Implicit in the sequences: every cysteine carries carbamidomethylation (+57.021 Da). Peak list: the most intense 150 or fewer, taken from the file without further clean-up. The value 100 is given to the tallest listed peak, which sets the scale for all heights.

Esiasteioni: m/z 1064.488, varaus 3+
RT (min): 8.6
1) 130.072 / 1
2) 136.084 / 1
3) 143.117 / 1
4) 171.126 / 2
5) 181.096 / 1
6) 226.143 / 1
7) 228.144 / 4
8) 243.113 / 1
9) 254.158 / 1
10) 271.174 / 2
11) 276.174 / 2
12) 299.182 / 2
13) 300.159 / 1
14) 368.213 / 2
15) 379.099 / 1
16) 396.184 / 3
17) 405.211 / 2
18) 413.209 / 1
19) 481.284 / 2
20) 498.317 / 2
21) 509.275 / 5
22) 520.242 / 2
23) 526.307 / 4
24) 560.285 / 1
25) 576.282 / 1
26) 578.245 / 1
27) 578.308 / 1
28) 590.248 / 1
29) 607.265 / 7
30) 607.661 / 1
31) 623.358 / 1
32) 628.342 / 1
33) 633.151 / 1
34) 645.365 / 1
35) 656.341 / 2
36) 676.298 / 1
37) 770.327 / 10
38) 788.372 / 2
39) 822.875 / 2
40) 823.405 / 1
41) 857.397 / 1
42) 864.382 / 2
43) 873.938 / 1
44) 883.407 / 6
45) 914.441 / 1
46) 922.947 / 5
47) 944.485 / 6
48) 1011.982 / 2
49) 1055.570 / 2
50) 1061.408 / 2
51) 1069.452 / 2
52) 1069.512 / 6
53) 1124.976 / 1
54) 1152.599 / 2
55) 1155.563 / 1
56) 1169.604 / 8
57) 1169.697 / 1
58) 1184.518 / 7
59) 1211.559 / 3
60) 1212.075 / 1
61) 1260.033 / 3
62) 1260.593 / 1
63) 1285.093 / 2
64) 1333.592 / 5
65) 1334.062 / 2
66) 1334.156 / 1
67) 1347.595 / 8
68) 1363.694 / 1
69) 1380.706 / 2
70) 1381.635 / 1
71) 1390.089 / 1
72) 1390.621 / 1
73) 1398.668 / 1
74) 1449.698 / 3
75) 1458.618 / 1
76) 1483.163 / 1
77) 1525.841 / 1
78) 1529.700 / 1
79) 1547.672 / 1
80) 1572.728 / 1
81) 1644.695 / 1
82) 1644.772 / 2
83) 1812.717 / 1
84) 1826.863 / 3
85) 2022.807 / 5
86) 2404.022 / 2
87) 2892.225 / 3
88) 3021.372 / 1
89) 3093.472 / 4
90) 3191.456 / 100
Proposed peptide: GLGANLFDRPQPNS(+79.97)PTVYDWLYSDETR (prob. 99%)
Modified residues: phosphorylation on S14
Chemical formula: C139H204N37O48P
Theoretical neutral mass: 3190.4397 Da
Bonds covered: 19 of 26
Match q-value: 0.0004
Stretches of unproven order: G1-L2, G3-N5, P10-Q11, P12-N13, T16-V17, T26-R27
Labelled peaks: 130.072 y(2)-NH3++, 143.117 a(2), 254.158 internal RP, 379.099 internal PNS(+79.97), 396.184 b(5)-NH3, 405.211 y(3), 413.209 b(5), 509.275 b(6)-NH3, 520.242 y(4), 526.307 b(6), 590.248 y(5)-NH3, 607.265 y(5), 656.341 b(7)-NH3, 770.327 y(6), 822.875 b(15)++, 857.397 y(14)-H3PO4++, 864.382 b(16)-H2O++, 873.938 b(17)-H3PO4++, 883.407 y(7), 914.441 b(17)-NH3++, 922.947 b(17)++, 944.485 b(9), 1069.512 y(8), 1152.599 b(11)-NH3, 1169.604 b(11), 1184.518 y(9), 1211.559 b(21)++, 1260.033 y(20)++, 1333.592 y(21)++, 1347.595 y(10), 1363.694 b(13)-NH3, 1380.706 b(13), 1449.698 b(14)-H3PO4, 1458.618 b(25)++, 1529.700 b(14)-H2O, 1547.672 b(14), 1644.772 b(15), 1826.863 b(17)-H2O, 2022.807 y(16), 2404.022 y(19), 3021.372 y(25), 3191.456 p

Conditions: Embryos isolated from barley seeds; protein extraction, trypsin digestion, phosphopeptide enrichment by HAMMOC (hydroxy acid-modified metal oxide chromatography); LC-MS/MS on a TripleTOF 5600. Recorded for this sample: organism: Hordeum vulgare; material: seed embryo; extract: phosphopeptide enrichment (HAMMOC). The proteins underwent trypsin digestion. The measurements were made on TripleTOF 5600.